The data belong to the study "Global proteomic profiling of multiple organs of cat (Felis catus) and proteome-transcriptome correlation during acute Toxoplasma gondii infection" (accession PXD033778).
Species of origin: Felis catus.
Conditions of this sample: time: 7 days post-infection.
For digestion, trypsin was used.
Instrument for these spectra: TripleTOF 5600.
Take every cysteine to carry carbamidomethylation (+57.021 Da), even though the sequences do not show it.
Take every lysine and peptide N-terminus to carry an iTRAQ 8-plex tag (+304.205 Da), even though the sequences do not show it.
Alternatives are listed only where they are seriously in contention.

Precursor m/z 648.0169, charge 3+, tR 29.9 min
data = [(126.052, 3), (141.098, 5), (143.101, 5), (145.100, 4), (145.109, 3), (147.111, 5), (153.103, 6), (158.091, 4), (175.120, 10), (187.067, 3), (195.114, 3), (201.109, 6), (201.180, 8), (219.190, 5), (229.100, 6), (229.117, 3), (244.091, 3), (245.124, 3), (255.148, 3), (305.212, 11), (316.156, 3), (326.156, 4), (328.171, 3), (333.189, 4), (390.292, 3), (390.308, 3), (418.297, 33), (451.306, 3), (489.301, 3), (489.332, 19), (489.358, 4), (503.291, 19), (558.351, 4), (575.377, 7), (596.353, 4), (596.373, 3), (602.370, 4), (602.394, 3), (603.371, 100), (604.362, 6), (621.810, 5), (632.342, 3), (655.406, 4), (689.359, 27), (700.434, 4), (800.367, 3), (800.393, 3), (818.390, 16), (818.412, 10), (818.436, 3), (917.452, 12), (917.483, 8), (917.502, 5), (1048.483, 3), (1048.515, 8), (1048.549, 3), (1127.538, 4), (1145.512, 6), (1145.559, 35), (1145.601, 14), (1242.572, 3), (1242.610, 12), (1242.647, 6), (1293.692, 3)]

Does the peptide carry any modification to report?
None to report.

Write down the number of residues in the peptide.
16 residues long.

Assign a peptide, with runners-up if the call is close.
LANPPPMVEGEGLASR
Estimated probability: 99%

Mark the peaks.
b3+ at 603.37, y11+ at 1145.56, b1+ at 418.30, y7+ at 689.36, y5+ at 503.29, b2+ at 489.33, y8+ at 818.39, y12+ at 1242.61, whole tag at 305.21, y1+ at 175.12, y9+ at 917.48, y10+ at 1048.52, a3+ at 575.38, PM internal at 229.10, y12++ at 621.81, PPM internal at 326.16, b4+ at 700.43, y1-NH3+ at 158.09, y3+ at 333.19, y11-H2O+ at 1127.54, VE internal at 229.12, a1+ at 390.31, y2-NH3+ at 245.12, y6+ at 632.34, PMV internal at 328.17, y3-NH3+ at 316.16, PP internal at 195.11, y8-H2O+ at 800.39, GEG internal at 244.09, b10-NH3+ at 1293.69

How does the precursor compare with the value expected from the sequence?
That is an error of -0.4 ppm, since the calculated m/z is 648.0172.